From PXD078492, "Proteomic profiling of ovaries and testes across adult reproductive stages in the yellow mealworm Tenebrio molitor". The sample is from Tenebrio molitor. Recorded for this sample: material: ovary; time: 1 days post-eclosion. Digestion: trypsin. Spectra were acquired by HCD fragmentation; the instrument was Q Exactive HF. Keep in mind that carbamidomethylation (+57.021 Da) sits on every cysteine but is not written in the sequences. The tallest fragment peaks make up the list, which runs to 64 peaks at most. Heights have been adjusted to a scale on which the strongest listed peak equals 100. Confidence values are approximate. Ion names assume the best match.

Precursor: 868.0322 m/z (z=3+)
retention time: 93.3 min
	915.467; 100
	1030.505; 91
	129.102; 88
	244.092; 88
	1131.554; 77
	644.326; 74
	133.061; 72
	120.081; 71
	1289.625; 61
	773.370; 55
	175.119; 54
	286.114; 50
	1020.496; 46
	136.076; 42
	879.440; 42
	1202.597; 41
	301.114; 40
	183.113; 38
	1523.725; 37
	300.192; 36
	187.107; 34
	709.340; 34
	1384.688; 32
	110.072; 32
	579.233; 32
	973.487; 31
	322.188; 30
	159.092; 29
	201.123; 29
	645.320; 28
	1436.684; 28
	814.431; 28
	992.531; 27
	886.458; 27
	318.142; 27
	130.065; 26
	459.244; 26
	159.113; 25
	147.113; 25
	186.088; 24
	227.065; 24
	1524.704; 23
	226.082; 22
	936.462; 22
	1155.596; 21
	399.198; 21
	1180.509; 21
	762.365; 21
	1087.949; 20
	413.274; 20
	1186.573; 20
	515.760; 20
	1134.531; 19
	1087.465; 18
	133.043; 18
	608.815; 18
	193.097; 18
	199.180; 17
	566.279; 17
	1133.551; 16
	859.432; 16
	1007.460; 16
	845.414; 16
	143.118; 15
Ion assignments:
175.119  y1 +R
322.188  y2 +F
459.244  y3 +H
644.326  y5 +GQ
773.370  y6 +E
886.458  y7 +L
973.487  y8 +S
1030.505  y9 +G
515.760  y9²⁺
1131.554  y10 +T
566.279  y10²⁺
1202.597  y11 +A
1289.625  y12 +S
645.320  y12²⁺
1436.684  y13 +F
1523.725  y14 +S
762.365  y14²⁺
1007.460  y18²⁺
1087.465  y19²⁺ +C
244.092  b2 +DQ
301.114  b3 +G
226.082  b2-H2O
227.065  b2-NH3
183.113  int SL-H2O
186.088  int QG
201.123  int SL
110.072  Imm-H
120.081  Imm-F
133.043  Imm-C(cam)
159.092  Imm-W
Candidates, best first:
1. DQGQCGSCWSFSATGSLEGQHFR - high
Theoretical neutral mass: 2601.0761 Da; Share of listed intensity explained: 52%; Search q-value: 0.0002; Measured neutral mass: 2601.075 Da; Order not fixed by the main ion series: D1-Q2, G6-W9, G19-Q20